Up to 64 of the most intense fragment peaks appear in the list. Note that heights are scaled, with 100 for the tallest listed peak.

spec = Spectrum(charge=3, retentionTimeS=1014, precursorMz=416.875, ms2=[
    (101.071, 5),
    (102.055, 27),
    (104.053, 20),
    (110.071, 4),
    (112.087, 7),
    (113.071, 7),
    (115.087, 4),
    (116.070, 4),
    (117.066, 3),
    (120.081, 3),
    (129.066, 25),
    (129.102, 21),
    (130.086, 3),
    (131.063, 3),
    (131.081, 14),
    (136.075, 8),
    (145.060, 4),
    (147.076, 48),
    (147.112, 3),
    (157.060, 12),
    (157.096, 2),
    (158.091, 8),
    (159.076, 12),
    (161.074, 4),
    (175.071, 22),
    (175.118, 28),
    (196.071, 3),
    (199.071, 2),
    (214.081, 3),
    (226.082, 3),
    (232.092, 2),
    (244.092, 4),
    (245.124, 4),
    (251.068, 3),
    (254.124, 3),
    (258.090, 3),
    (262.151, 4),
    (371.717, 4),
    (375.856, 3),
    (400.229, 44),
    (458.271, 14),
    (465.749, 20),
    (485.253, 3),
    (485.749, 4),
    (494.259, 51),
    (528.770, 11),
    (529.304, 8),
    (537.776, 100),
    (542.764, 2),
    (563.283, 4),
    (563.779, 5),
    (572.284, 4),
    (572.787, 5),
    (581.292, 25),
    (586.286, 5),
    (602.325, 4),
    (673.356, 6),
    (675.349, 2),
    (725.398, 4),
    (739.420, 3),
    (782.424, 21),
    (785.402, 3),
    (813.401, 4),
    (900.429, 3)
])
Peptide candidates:
  SSSGMGGRAPVSR	0.99
PTMs: none | Intensity explained: 70% | Backbone bonds with an ion: 10 of 12 | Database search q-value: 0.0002 | Protein match: RNA-binding motif protein, X chromosome (RBMX, P38159) | Organism: Homo sapiens | Order not shown by the fragments: G7-R8, P10-V11
Assigned peaks: Imm-M 104.053, Imm-R-NH3 112.087, internal SG-CO 117.066, internal SG 145.060, a2 147.076, b2-H2O 157.060, y1-NH3 158.091, b2 175.071, y1 175.118, internal SSG-H2O 214.081, internal SSG 232.092, b3-H2O 244.092, y2-NH3 245.124, y2 262.151, y7++ 371.717, y8++ 400.229, y4 458.271, y9++ 465.749, y10-H2O++ 485.253, y10-NH3++ 485.749, y10++ 494.259, y11-H2O++ 528.770, y5 529.304, y11++ 537.776, y12-H2O++ 572.284, y12-H2O++ M+1 572.787, y12++ 581.292, y7-NH3 725.398, y8-NH3 782.424

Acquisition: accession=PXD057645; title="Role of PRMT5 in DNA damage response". The sample under study is from Homo sapiens. Protein reduced with 5 mM TCEP, alkylated with 50 mM iodoacetamide, trypsin digested (1:50, 16 h, 37 °C), C18 desalted, resuspended in 2% acetonitrile/0.1% formic acid; LC-MS/MS on Orbitrap Exploris 240. Protease: trypsin. MS instrument: Orbitrap Exploris 240 | fragmentation: HCD.